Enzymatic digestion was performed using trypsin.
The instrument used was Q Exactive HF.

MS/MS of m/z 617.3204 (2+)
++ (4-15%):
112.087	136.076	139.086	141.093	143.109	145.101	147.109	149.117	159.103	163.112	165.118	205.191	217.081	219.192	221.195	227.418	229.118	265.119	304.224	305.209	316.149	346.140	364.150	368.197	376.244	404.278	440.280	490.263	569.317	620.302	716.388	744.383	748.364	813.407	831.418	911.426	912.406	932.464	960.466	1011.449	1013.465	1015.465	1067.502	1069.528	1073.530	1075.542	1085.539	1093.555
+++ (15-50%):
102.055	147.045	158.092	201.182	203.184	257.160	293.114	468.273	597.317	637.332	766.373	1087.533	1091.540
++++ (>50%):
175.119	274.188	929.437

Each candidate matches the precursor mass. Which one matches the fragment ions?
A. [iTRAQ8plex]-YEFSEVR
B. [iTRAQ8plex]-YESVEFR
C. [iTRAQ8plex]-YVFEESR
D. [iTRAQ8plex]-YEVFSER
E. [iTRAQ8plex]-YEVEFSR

Answer: A
Matched b and y ions per candidate: 10 for A, 5 for B, 3 for C, 5 for D and 5 for E.

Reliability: very high
Annotated peaks: {"imm(E)": 102.055, "imm(R-NH3)": 112.087, "imm(Y)": 136.076, "y1-NH3": 158.092, "y1": 175.119, "internal SE": 217.081, "internal EV": 229.118, "y2-NH3": 257.160, "y2": 274.188, "internal SEV": 316.149, "internal EFS-H2O": 346.140, "internal EFS": 364.150, "a1": 440.280, "b1": 468.273, "y4": 490.263, "a2": 569.317, "b2": 597.317, "y5-NH3": 620.302, "y5": 637.332, "a3": 716.388, "b3": 744.383, "y6-H2O": 748.364, "y6": 766.373, "b4-H2O": 813.407, "b4": 831.418, "a5": 932.464, "b5": 960.466}